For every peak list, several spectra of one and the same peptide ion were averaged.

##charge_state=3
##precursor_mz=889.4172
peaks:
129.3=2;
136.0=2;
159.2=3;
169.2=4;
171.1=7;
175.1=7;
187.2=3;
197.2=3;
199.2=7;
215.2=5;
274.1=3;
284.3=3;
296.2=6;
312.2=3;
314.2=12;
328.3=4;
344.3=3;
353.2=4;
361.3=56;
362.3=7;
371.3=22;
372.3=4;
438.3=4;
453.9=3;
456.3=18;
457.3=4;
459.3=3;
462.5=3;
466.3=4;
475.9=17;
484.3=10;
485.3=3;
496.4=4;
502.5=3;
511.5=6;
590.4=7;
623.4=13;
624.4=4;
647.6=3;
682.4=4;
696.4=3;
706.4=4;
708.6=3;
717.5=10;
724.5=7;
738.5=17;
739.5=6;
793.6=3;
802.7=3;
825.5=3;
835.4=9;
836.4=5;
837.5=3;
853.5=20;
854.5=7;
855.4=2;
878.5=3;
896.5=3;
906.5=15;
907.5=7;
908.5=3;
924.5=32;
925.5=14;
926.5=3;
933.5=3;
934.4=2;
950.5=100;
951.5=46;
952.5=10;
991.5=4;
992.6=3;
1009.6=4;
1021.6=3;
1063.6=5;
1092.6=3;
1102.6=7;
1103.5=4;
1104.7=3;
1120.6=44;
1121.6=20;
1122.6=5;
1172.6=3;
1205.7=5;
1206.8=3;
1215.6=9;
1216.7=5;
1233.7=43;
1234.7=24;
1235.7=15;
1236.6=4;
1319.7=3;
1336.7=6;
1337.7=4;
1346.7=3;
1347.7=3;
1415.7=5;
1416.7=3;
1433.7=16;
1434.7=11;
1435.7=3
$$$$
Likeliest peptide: ELGESAHEAPVLPTDGLPDDFDWR
Estimated confidence: high, 98%
Other candidates: none
PTMs: none
Backbone bonds with an ion: 12 of 23
From protein: Cysteine proteinase 1 (CCP1, Q10716)
Assigned peaks: 159.2: immonium W; 175.1: y1; 344.3: y2-NH3; 361.3: y2; 362.3: y2 isotope; 459.3: y3-NH3; 475.9: y7++; 623.4: y4; 624.4: y4 isotope; 706.4: b7-H2O; 717.5: y12++; 724.5: b7; 738.5: y5; 739.5: y5 isotope; 835.4: b8-H2O or y6-H2O; 853.5: y6 or b8; 906.5: b9-H2O; 924.5: b9; 925.5: b9 isotope; 933.5: y7-NH3; 950.5: y7; 951.5: y7 isotope; 1021.6: b10; 1063.6: y8; 1120.6: y9 or b11; 1215.6: b12-H2O; 1216.7: b12-H2O isotope; 1233.7: b12; 1234.7: b12 isotope; 1235.7: y10; 1236.6: y10 isotope; 1336.7: y11; 1337.7: y11 isotope; 1433.7: y12; 1434.7: y12 isotope

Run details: Sample source (organism): Zea mays. Fragmentation: HCD. The fragment scans are low resolution (about ±0.5 m/z).